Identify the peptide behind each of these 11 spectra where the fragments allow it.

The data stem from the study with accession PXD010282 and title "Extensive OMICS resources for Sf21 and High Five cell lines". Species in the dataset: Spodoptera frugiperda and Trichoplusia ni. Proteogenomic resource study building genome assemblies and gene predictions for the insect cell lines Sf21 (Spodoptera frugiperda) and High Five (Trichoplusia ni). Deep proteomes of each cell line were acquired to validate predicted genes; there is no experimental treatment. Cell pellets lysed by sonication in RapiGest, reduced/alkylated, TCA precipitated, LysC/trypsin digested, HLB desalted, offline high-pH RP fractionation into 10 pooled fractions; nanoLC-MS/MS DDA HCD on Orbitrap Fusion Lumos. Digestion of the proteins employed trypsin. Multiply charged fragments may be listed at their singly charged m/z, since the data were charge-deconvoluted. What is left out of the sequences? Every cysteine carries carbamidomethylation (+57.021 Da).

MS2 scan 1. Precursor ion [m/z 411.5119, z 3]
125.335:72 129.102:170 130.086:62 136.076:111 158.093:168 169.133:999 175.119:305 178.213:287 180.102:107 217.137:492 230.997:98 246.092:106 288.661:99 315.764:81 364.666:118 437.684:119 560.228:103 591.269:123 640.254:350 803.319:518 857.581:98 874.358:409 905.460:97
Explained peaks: nothing assigned
First choice: unknown
Measured neutral mass: 1231.514 Da

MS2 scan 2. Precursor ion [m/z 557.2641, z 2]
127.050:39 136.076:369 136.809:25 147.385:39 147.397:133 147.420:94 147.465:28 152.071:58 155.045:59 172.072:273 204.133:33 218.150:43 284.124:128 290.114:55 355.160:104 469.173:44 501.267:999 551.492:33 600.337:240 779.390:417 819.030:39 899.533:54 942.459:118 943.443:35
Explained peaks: nothing assigned
First choice: no reliable match
Measured neutral mass: 1112.514 Da

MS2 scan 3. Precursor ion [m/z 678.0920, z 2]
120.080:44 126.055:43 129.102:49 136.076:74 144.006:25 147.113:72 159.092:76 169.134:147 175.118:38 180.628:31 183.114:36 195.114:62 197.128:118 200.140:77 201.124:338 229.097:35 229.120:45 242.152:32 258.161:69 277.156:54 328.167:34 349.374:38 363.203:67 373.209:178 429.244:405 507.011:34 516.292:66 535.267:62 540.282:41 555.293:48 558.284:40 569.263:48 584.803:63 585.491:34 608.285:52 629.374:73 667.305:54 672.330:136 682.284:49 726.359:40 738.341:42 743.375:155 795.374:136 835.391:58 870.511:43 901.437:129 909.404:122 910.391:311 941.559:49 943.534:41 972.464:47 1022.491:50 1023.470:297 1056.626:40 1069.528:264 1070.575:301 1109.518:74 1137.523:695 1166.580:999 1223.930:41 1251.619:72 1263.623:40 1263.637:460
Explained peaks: nothing assigned
First choice: no peptide assigned
Measured neutral mass: 1354.169 Da

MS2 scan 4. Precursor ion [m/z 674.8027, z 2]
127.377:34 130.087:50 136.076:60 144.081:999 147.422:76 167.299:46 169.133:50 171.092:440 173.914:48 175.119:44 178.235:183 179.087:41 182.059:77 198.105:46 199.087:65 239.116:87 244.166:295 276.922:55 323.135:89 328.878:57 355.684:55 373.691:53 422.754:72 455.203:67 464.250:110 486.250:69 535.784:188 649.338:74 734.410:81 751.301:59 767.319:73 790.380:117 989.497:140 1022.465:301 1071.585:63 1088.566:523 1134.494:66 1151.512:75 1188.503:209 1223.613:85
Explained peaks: nothing assigned
First choice: none found
Measured neutral mass: 1347.591 Da

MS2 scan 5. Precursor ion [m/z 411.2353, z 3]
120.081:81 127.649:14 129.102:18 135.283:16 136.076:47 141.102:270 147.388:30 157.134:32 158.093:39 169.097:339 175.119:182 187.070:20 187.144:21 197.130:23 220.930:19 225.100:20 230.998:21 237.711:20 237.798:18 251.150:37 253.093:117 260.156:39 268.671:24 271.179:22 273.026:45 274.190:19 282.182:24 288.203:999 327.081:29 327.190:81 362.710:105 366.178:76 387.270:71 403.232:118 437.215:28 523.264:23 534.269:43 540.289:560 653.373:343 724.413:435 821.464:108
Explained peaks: nothing assigned
First choice: none found
Measured neutral mass: 1230.684 Da

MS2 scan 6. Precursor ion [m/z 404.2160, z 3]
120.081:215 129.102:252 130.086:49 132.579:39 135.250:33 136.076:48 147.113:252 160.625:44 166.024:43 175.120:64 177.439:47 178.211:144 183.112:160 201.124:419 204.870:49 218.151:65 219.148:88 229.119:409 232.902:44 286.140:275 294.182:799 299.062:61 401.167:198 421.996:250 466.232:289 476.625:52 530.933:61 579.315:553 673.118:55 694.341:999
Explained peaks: nothing assigned
First choice: no confident match
Measured neutral mass: 1209.626 Da

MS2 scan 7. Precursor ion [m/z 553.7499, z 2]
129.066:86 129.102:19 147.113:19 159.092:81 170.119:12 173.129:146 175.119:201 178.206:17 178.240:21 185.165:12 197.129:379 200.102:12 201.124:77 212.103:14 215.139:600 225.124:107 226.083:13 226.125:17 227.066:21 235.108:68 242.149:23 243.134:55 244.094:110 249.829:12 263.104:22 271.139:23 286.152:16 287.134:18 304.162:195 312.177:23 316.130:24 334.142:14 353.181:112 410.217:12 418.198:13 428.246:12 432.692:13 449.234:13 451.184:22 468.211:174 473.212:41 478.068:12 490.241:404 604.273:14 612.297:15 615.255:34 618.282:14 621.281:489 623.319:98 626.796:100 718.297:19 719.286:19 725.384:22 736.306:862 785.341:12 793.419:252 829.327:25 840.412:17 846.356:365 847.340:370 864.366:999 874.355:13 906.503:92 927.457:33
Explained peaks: 175.12 y(1) | 304.16 y(2) | 490.24 y(3) | 621.28 y(4) | 736.31 y(5) | 864.37 y(6) | 432.69 y(6)(2+) | 243.13 b(2) | 286.15 y(2)-18 | 287.13 y(2)-17 | 473.21 y(3)-17 | 718.30 y(5)-18 | 719.29 y(5)-17 | 846.36 y(6)-18 | 847.34 y(6)-17 | 225.12 b(2)-18 | 353.18 b(3)-18 | 468.21 b(4)-18 | 215.14 a(2) | 242.15 internal IQ | 244.09 internal QD | 316.13 internal WE | 159.09 immonium W | 226.13 b(2)-18+i
First choice: EIQDMWER
Probability: 99%
Not ruled out: none
Monoisotopic mass: 1105.4862 Da
Precursor mass error: -0.9 ppm
Bond coverage: 6 of 7
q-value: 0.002
Protein's organism: Trichoplusia ni
Measured neutral mass: 1105.485 Da

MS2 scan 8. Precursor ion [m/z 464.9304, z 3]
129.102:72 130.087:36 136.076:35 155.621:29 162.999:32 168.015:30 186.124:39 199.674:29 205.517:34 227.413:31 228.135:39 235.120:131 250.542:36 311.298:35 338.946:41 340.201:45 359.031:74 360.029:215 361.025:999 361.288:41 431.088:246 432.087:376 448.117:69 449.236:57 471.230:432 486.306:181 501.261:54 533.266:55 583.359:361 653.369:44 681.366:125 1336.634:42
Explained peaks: nothing assigned
First choice: no confident match
Measured neutral mass: 1391.769 Da

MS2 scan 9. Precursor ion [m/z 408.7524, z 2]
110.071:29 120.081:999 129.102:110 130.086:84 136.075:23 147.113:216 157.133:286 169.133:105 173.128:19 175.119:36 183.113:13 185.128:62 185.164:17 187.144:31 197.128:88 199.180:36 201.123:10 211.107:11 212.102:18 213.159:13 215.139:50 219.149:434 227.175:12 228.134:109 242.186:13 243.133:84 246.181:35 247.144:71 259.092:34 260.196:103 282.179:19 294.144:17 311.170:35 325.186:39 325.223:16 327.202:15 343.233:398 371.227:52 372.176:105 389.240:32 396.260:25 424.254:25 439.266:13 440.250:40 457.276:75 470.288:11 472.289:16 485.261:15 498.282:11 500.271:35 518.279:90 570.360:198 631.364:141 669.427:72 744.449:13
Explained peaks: 147.11 y(1) | 246.18 y(2) | 343.23 y(3) | 457.28 y(4) | 570.36 y(5) | 669.43 y(6) | 247.14 b(2) | 129.10 y(1)-18 | 130.09 y(1)-17 | 325.22 y(3)-18 | 439.27 y(4)-18 | 440.25 y(4)-17 | 219.15 a(2) | 169.13 internal PV-28 | 185.16 internal VL-28 | 197.13 internal PV | 212.10 internal NP | 213.16 internal VL | 228.13 internal LN | 311.17 internal NPV | 325.19 internal LNP | 327.20 internal VLN | 424.25 internal VLNP | 120.08 immonium F
First choice: FVLNPVK
Probability: 95%
Not ruled out: none
Monoisotopic mass: 815.4905 Da
Precursor mass error: -0.3 ppm
Bond coverage: 6 of 6
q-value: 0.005
Measured neutral mass: 815.490 Da

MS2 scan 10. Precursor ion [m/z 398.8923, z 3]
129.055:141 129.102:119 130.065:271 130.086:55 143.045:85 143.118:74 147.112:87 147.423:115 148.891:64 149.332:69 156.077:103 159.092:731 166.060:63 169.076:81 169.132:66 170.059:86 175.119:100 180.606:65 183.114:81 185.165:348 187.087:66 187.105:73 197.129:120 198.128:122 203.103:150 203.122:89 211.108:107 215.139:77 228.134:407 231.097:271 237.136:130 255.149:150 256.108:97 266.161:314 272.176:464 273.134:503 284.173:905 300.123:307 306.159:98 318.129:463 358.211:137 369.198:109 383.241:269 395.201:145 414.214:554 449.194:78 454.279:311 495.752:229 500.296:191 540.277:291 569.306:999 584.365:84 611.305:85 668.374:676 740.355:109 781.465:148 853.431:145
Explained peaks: nothing assigned
First choice: unassigned
Measured neutral mass: 1193.655 Da

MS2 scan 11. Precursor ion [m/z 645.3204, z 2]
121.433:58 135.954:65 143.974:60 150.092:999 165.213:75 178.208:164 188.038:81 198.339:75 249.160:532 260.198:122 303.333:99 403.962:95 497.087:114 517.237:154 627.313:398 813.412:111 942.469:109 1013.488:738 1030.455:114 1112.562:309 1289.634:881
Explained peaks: nothing assigned
First choice: none found
Measured neutral mass: 1288.626 Da